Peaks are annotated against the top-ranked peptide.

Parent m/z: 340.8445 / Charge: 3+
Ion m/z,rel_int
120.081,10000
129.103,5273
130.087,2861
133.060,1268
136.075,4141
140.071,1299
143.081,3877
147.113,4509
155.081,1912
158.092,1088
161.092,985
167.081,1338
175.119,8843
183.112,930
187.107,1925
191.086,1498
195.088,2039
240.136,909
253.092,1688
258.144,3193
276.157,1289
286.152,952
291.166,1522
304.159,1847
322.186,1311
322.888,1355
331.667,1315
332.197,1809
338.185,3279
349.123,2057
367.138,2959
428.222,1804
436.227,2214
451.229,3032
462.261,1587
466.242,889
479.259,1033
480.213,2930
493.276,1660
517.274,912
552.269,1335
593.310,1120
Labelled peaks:
mz,ion
147.113,y1
291.166,y3
428.222,y4
253.092,b2
367.138,b3
480.213,b4
593.310,b5
129.103,y1-H2O
130.087,y1-NH3
349.123,b3-H2O
Peptide: HDNLLHGSK
Estimated confidence: 99%
PTMs: none
Calculated monoisotopic mass: 1019.5148 Da
Bond coverage: 6 of 8
Precursor neutral mass: 1019.512 Da

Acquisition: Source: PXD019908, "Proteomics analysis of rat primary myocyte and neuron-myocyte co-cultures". The sample comes from Rattus norvegicus. Recorded for this sample: material: neonatal cardiomyocyte and sympathetic neuron co-culture cells; treatment: co-culture with sympathetic stellate neurons. Proteins were proteolysed with trypsin. Run on Q Exactive.